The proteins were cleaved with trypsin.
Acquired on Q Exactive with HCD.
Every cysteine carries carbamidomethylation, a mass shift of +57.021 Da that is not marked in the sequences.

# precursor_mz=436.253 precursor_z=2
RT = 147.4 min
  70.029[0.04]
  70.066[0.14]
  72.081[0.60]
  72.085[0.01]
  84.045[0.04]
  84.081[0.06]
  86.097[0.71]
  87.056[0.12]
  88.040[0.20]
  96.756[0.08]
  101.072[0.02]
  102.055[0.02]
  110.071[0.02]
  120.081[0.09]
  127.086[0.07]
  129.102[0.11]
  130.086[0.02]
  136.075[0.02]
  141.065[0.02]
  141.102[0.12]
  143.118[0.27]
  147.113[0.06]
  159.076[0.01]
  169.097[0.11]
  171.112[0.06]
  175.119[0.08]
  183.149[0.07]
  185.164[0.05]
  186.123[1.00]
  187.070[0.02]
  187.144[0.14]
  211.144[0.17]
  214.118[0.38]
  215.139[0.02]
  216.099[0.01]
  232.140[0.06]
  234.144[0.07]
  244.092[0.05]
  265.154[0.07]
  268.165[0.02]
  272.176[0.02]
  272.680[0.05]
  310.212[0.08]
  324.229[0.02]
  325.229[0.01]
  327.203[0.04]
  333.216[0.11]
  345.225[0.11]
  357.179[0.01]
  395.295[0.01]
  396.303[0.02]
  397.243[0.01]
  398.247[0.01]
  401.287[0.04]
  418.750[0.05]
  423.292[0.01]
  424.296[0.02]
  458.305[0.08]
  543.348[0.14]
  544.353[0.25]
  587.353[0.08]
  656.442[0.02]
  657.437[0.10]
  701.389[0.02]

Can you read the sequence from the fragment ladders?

Precursor neutral mass is 870.491 Da (m/z 436.253, charge state 2+).

The y ladder begins at 19.018 (water plus a proton) and is read from the C-terminus:
y1 175.119: +156.101 = R
y2 232.140: +57.021 = G
y3 345.225: +113.085 = L/I
y4 458.305: +113.080 = L/I
y5 587.353: +129.048 = E
y6 701.389: +114.036 = N
Between the last y ion and the whole peptide (MH+): 170.11 = a gap, perhaps A + V, or G + L/I

Result: [gap 170.11]NELLGR, incomplete where a mass is shown. I and L are not distinguished.

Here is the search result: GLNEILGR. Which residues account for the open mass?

GL weighs 170.106, for the gap of 170.11.
Peptide mass: 870.492 Da (calculated).

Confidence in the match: 99%
Labelled peaks:
imm. E-H2O: 84.05
imm. L/I: 86.10
imm. N: 87.06
imm. E: 102.06
a2: 143.12
b2: 171.11
y1: 175.12
y2: 232.14
y3: 345.23
y4: 458.31
y5: 587.35
y6: 701.39